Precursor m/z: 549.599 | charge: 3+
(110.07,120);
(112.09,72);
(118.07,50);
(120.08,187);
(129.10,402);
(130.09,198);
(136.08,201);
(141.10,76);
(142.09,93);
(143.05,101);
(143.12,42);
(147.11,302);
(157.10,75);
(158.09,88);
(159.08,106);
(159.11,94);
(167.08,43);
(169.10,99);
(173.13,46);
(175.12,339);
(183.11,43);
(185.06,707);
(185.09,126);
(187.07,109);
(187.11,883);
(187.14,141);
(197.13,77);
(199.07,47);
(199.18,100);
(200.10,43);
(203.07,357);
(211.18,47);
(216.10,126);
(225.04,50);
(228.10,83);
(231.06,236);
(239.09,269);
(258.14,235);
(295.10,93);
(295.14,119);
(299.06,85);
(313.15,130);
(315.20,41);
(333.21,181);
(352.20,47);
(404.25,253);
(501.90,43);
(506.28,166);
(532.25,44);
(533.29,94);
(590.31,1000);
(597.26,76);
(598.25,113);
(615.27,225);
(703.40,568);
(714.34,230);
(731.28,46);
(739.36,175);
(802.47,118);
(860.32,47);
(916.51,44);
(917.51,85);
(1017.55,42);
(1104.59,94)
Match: DDPSQSTNVLGEAK[Carboxymethyl]K (0.75); other (0.25)
Measured neutral mass: 1645.775 Da
Interpreted peaks:
147.11	y1
333.21	y2
404.25	y3
533.29	y4
590.31	y5
703.40	y6
352.20	y6++
802.47	y7
916.51	y8
1017.55	y9
1104.59	y10
231.06	b2
731.28	b7
129.10	y1-H2O
130.09	y1-NH3
315.20	y2-H2O
258.14	y4-H2O++
203.07	a2
295.14	internal PSQ-H2O
313.15	internal PSQ
615.27	internal PSQSTN

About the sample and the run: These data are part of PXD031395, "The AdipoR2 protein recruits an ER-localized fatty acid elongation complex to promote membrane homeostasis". Organisms in this study: Caenorhabditis elegans and Homo sapiens. Proteolysis was carried out with trypsin. Which fragmentation method? HCD.